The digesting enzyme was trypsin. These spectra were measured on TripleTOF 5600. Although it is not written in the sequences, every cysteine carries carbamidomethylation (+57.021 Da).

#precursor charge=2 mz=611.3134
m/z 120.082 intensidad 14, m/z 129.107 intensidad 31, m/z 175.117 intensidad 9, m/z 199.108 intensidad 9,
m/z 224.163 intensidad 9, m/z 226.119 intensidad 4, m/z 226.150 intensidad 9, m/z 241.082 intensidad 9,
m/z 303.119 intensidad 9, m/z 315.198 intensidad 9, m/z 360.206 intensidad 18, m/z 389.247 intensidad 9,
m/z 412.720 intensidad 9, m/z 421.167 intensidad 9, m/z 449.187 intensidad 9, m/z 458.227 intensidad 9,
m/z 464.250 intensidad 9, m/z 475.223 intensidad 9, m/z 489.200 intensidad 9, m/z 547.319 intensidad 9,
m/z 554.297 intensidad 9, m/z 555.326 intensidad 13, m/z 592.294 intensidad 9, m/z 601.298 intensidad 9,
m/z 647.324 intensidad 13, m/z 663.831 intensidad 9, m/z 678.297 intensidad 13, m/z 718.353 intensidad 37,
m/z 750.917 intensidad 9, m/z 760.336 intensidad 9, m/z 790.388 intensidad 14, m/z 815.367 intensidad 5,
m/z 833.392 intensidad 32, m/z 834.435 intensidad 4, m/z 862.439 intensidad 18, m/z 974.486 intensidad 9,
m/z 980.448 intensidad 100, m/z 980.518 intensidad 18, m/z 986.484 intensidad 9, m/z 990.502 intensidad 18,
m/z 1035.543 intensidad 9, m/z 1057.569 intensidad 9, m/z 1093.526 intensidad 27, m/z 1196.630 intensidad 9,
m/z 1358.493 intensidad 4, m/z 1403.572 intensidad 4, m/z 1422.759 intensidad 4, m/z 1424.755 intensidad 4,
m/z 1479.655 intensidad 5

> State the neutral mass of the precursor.
Neutral mass: 1220.612 Da; formula: (m/z − 1.00728) × 2.

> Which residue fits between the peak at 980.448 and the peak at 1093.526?
A residue mass of 113.084, that of leucine or isoleucine (L/I), matches the observed gap of 113.078.

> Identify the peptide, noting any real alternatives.
KIFDATADNAR
How sure: high
Other contenders: none

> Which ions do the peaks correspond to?
- y1, 175.12
- y4, 475.22
- y7, 718.35
- y9, 980.45
- y10, 1093.53
- b3, 389.25
- b8, 862.44
- y8-H2O, 815.37
- a8, 834.44
- F immonium, 120.08

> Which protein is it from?
Keratin 18a, tandem duplicate 1 (A0A8C1QYZ8), residues 144 to 154; it is shared, with other genes numbering 4.